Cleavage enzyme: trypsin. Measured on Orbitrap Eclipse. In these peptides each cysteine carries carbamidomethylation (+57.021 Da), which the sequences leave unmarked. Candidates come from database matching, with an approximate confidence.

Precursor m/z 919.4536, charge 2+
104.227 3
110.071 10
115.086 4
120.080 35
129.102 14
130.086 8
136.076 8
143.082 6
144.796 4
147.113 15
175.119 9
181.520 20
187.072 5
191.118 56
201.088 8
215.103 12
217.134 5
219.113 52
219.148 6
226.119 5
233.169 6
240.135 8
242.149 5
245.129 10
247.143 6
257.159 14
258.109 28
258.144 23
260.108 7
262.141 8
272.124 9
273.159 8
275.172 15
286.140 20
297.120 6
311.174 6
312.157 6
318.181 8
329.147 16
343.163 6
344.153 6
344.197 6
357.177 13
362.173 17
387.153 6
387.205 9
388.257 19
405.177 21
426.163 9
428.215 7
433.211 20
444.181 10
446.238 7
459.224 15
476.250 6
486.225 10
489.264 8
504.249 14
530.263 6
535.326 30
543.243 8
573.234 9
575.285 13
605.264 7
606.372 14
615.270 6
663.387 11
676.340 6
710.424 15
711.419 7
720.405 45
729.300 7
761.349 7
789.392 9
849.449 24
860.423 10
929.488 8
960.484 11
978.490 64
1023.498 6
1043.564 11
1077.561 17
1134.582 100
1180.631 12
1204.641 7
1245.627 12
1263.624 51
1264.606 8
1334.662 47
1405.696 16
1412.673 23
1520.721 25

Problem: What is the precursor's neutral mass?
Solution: Subtract 1.00728 from the m/z and multiply the result by 2: 1836.893 Da.

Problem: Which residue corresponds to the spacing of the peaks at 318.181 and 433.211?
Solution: Between the peaks lies a gap of 115.030, matching aspartate (D), for which the residue mass is 115.027.

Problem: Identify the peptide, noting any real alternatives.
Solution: AFVDAAEGVEEGGAFLQK
Confidence: firm, 99%
Alternatives: none close

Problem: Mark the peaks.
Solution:
115.086	int AA-CO
120.080	imm F
129.102	y(1)-H2O
130.086	y(1)-NH3
143.082	int AA
147.113	y(1)
187.072	int DA
191.118	a(2)
201.088	int AE
215.103	int VD
219.113	b(2)
219.148	int FV-CO
242.149	int LQ
247.143	int FV
257.159	y(2)-H2O
258.109	int DAA
258.144	y(2)-NH3
272.124	int AAE
275.172	y(2)
286.140	int VDA
318.181	b(3)
329.147	int AAEG
357.177	int VDAA
362.173	int FVD
387.153	int DAAE
388.257	y(3)
433.211	b(4)
476.250	a(5)
504.249	b(5)
535.326	y(4)
575.285	b(6)
663.387	y(6)
720.405	y(7)
761.349	b(8)
849.449	y(8)
860.423	b(9)
960.484	y(9)-H2O
978.490	y(9)
1077.561	y(10)
1134.582	y(11)
1245.627	y(12)-H2O
1263.624	y(12)
1334.662	y(13)
1405.696	y(14)
1520.721	y(15)

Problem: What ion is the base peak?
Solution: m/z 1134.582, ion y(11), the last 11 residues (GVEEGGAFLQK), charge 1+.